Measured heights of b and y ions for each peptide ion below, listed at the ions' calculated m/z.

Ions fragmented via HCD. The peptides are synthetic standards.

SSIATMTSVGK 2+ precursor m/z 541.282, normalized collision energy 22
```
[147.113, 1%] <y1>
[175.071, 15%] <b2>
[204.134, 10%] <y2>
[288.155, 24%] <b3>
[303.203, 3%] <y3>
[359.193, 28%] <b4>
[390.235, 8%] <y4>
[454.250, 29%] <y9^2>
[460.240, 6%] <b5>
[491.282, 13%] <y5>
[497.766, 2%] <y10^2>
[591.281, 2%] <b6>
[622.323, 25%] <y6>
[692.328, 2%] <b7>
[723.371, 71%] <y7>
[794.408, 100%] <y8>
[907.492, 21%] <y9>
```

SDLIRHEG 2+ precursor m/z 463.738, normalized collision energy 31
```
[203.066, 38%] <b2>
[205.082, 6%] <y2>
[316.150, 26%] <b3>
[342.141, 27%] <y3>
[361.701, 14%] <b6^2>
[362.709, 61%] <y6^2>
[420.222, 26%] <y7^2>
[426.222, 14%] <b7^2>
[498.242, 63%] <y4>
[585.336, 36%] <b5>
[611.326, 100%] <y5>
[722.394, 33%] <b6>
[724.410, 76%] <y6>
[839.437, 26%] <y7>
```

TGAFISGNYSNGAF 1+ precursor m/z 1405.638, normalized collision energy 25
```
[377.182, 41%] <b4>
[490.266, 23%] <b5>
[495.220, 27%] <y5>
[658.283, 37%] <y6>
[772.326, 25%] <y7>
[829.348, 37%] <y8>
[911.426, 100%] <b9>
[916.380, 56%] <y9>
[998.458, 32%] <b10>
[1029.464, 33%] <y10>
[1169.522, 35%] <b12>
[1240.559, 74%] <b13>
```

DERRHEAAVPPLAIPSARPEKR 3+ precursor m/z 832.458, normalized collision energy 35
```
[175.119, 100%] <y1>
[303.214, 100%] <y2>
[401.178, 9%] <b3>
[412.194, 9%] <b6^2>
[447.712, 9%] <b7^2>
[470.770, 39%] <y8^2>
[483.231, 35%] <b8^2>
[529.309, 17%] <y4>
[532.765, 39%] <b9^2>
[557.279, 9%] <b4>
[581.292, 26%] <b10^2>
[629.818, 9%] <b11^2>
[667.899, 9%] <y12^2>
[686.360, 22%] <b12^2>
[716.425, 87%] <y13^2>
[721.879, 43%] <b13^2>
[778.421, 22%] <b14^2>
[823.381, 4%] <b6>
[836.996, 22%] <y16^2>
[901.518, 9%] <y17^2>
[940.532, 48%] <y8>
[970.047, 17%] <y18^2>
[984.032, 4%] <b18^2>
[1048.098, 4%] <y19^2>
[1064.523, 13%] <b9>
[1097.080, 17%] <b20^2>
[1161.127, 9%] <b21^2>
```

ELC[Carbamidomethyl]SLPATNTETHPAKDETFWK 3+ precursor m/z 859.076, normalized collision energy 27
```
[243.134, 3%] <b2>
[333.192, 3%] <y2>
[403.165, 4%] <b3>
[490.197, 4%] <b4>
[603.281, 3%] <b5>
[710.351, 2%] <y5>
[852.405, 4%] <y14^2>
[902.929, 4%] <y15^2>
[938.447, 3%] <y16^2>
[986.974, 100%] <y17^2>
[1043.516, 6%] <y18^2>
[1087.032, 10%] <y19^2>
[1121.563, 5%] <y9>
[1167.047, 6%] <y20^2>
```

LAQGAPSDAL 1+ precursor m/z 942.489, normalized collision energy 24
```
[313.187, 4%] <b3>
[370.208, 1%] <b4>
[441.246, 14%] <b5>
[502.251, 100%] <y5>
[538.298, 2%] <b6>
[573.288, 5%] <y6>
[625.330, 2%] <b7>
[630.309, 8%] <y7>
[740.357, 9%] <b8>
[758.368, 11%] <y8>
[811.394, 13%] <b9>
[829.405, 1%] <y9>
```

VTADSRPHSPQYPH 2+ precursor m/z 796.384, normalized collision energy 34
```
[156.077, 57%] <y1>
[201.123, 6%] <b2>
[253.130, 100%] <y2>
[387.187, 2%] <b4>
[416.193, 10%] <y3>
[432.720, 2%] <b8^2>
[476.236, 8%] <b9^2>
[524.762, 4%] <b10^2>
[588.791, 28%] <b11^2>
[603.294, 12%] <y10^2>
[630.321, 13%] <b6>
[641.304, 10%] <y5>
[660.808, 2%] <y11^2>
[670.323, 11%] <b12^2>
[696.326, 2%] <y12^2>
[718.849, 3%] <b13^2>
[728.336, 5%] <y6>
[746.850, 3%] <y13^2>
[864.432, 12%] <b8>
[951.464, 17%] <b9>
[962.448, 6%] <y8>
[1176.576, 19%] <b11>
[1205.581, 2%] <y10>
[1339.639, 39%] <b12>
[1391.645, 3%] <y12>
```

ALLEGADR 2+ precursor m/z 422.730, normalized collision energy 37
```
[175.119, 75%] <y1>
[185.128, 54%] <b2>
[290.146, 4%] <y2>
[298.213, 3%] <b3>
[361.183, 4%] <y3>
[418.204, 100%] <y4>
[547.247, 85%] <y5>
[660.331, 84%] <y6>
[773.415, 3%] <y7>
```

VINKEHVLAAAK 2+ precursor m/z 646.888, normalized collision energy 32
```
[147.113, 54%] <y1>
[213.160, 50%] <b2>
[218.150, 45%] <y2>
[289.187, 23%] <y3>
[327.203, 17%] <b3>
[360.224, 28%] <y4>
[410.737, 13%] <b7^2>
[455.298, 4%] <b4>
[467.279, 8%] <b8^2>
[473.308, 34%] <y5>
[483.790, 20%] <y9^2>
[502.798, 16%] <b9^2>
[538.317, 14%] <b10^2>
[540.812, 100%] <y10^2>
[572.377, 24%] <y6>
[573.835, 6%] <b11^2>
[584.340, 17%] <b5>
[597.354, 47%] <y11^2>
[709.436, 68%] <y7>
[721.399, 25%] <b6>
[820.468, 31%] <b7>
[838.478, 66%] <y8>
[933.552, 13%] <b8>
[966.573, 28%] <y9>
[1004.589, 16%] <b9>
[1075.626, 17%] <b10>
[1080.616, 69%] <y10>
[1146.663, 19%] <b11>
[1193.700, 5%] <y11>
```